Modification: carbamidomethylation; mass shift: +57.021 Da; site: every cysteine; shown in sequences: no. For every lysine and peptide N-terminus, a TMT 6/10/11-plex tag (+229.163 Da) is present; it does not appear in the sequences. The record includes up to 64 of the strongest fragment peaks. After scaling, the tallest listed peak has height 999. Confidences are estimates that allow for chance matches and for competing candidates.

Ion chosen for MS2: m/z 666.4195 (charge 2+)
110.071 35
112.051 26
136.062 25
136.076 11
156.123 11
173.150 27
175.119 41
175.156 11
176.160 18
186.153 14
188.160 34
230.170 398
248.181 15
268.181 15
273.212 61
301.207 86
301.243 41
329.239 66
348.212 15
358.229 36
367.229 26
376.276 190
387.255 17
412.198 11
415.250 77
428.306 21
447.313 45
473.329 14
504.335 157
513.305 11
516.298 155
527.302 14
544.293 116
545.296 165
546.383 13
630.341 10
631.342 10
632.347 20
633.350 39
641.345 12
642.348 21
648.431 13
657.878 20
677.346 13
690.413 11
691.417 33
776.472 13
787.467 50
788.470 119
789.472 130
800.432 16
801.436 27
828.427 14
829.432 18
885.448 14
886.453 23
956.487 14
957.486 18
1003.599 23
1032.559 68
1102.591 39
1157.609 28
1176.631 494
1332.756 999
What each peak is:
* 376.276 = y1 +K
* 546.383 = y3 +GI
* 776.472 = y5 +ET
* 1003.599 = y7 +VQ
* 329.239 = b1 +V
* 428.306 = b2 +V
* 301.243 = a1
* 230.170 = cleaved tag
Peptide candidates:
  VVQETGIK - good, 90%
Molecular formula: C54[13C]8H108N12[15N]2O17; Precursor mass error: +1.4 ppm; Matched intensity: 18%; Bond coverage: 5 of 7; From protein: Integrator complex subunit 6 (INTS6, Q9UL03); Order taken from the database: E4-T5, G6-I7

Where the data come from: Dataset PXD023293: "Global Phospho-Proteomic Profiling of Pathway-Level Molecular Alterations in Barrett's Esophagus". In terms of species, the sample is from Homo sapiens. The sample: material: esophageal biopsy; multiplexed: Barrett's esophagus, paired adjacent normal and non-Barrett's control biopsies. Proteins were digested with trypsin. The spectra were recorded on Q Exactive HF-X. The peak lists were processed by MaxQuant, which moves fragments of known charge to their 1+ m/z.